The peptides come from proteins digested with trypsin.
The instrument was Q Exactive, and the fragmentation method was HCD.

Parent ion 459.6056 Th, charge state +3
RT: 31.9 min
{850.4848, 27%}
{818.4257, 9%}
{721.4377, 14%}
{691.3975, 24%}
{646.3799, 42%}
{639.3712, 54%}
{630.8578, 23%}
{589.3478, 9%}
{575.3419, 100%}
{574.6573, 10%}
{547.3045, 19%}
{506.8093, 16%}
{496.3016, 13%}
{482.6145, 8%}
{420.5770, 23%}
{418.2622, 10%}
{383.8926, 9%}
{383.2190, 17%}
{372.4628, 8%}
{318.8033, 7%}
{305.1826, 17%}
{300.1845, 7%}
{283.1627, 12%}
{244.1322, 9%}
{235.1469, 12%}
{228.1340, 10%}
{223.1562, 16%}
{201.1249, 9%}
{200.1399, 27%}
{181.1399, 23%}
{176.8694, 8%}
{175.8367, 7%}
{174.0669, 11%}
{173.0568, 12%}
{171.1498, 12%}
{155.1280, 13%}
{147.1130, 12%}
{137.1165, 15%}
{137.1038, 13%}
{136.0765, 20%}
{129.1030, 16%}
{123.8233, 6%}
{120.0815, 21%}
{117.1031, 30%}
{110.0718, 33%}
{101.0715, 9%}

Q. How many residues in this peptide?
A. 12 amino acid residues.

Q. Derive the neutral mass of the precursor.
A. With 1.00728 as the proton mass, (m/z − 1.00728) × 3 = 1375.795 Da.

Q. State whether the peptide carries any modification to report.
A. Yes. To be listed: a heavy SILAC label on R4 and a heavy SILAC label on R12.

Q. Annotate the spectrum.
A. 181.1399 (y1 +R(+6)), 383.2190 (y3 +MA), 496.3016 (y4 +I), 850.4848 (y8), 506.8093 (y9^2+ +R(+6)), 575.3419 (y10^2+ +H), 639.3712 (y11^2+ +Q), 228.1340 (b2 +VQ), 235.1469 (y2-NH3), 630.8578 (y11-NH3^2+), 200.1399 (a2), 101.0715 (imm(Q)), 110.0718 (imm(H))

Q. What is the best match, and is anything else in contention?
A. VQHR(+6)PSGLIMAR(+6), probability 0.99

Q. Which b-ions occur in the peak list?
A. b2.